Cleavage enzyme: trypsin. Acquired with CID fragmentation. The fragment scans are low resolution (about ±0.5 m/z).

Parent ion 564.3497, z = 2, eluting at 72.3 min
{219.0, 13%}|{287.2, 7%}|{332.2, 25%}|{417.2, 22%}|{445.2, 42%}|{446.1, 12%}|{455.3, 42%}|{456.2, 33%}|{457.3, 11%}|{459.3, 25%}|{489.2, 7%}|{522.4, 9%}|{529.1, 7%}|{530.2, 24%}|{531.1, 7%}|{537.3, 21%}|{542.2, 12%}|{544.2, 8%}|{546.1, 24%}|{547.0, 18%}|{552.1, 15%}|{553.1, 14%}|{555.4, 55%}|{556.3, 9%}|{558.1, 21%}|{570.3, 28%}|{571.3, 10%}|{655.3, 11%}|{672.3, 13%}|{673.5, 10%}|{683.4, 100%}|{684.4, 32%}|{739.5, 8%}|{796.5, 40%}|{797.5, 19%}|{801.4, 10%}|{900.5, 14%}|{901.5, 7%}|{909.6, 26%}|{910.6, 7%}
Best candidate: FALLLNPLAR
Est. probability: 99%
PTMs: none; Formula: C54H90N14O12; Theoretical neutral mass: 1126.6863 Da; Share of listed intensity explained: 61%; Bonds covered: 5 of 9; Precursor neutral mass: 1126.685 Da
Ion assignments: 219.0 b_2, 332.2 b_3, 417.2 a_4, 445.2 b_4, 446.1 b_4 M+1, 455.3 y_8 2+, 555.4 precursor-H2O 2+, 570.3 y_5, 571.3 y_5 M+1, 655.3 b_6-NH3, 672.3 b_6, 683.4 y_6, 684.4 y_6 M+1, 796.5 y_7, 797.5 y_7 M+1, 909.6 y_8, 910.6 y_8 M+1